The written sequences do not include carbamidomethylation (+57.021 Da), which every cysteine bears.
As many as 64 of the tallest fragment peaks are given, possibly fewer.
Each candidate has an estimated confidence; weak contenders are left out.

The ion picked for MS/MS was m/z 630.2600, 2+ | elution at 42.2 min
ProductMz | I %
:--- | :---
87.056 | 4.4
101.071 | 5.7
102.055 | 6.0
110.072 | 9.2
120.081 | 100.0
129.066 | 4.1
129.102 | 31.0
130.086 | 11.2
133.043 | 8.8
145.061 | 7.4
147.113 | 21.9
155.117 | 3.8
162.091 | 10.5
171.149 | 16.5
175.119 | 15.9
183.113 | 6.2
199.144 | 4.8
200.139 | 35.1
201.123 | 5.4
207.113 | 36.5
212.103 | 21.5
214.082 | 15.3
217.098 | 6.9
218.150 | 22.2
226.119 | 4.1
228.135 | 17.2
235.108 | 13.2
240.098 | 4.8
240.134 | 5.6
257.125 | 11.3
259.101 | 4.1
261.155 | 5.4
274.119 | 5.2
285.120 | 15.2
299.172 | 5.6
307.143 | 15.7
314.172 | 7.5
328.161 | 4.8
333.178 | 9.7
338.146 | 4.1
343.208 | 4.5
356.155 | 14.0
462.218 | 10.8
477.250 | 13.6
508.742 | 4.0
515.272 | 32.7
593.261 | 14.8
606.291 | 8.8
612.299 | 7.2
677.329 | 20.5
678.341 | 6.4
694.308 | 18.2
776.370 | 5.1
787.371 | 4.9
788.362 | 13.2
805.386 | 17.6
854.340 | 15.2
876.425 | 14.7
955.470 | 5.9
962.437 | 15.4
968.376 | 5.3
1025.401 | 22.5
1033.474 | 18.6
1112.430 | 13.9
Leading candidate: FSGNCTMEDAK
Certainty: firm, 99%
Next best: n/a
Calculated mass: 1258.4958 Da
Mass error: +7.6 ppm
Bonds covered: 10 of 10
Protein match: Dipeptidyl peptidase 3 (DPP3, Q9NY33)
Species: Homo sapiens
Measured neutral mass: 1258.505 Da
Order not fixed by the main ion series: none
Peak labels: 87.056 Imm-N, 102.055 Imm-E, 120.081 Imm-F, 129.102 y1-H2O, 130.086 y1-NH3, 133.043 Imm-C(cam), 147.113 y1, 200.139 y2-H2O, 201.123 y2-NH3, 207.113 a2, 217.098 b2-H2O, 218.150 y2, 235.108 b2, 274.119 b3-H2O, 333.178 y3, 462.218 y4, 593.261 y5, 694.308 y6, 854.340 y7, 968.376 y8, 1025.401 y9, 1112.430 y10

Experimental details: Species: Homo sapiens. Recorded for this sample: strain: OVISE; material: cultured cells; genotype: ARID1A mutant with tet-inducible wild-type ARID1A; treatment: doxycycline (ARID1A induction); dose: 1 µg/ml; time: 96 h; medium: RPMI 1640 with 10% fetal calf serum. Fragmentation = HCD.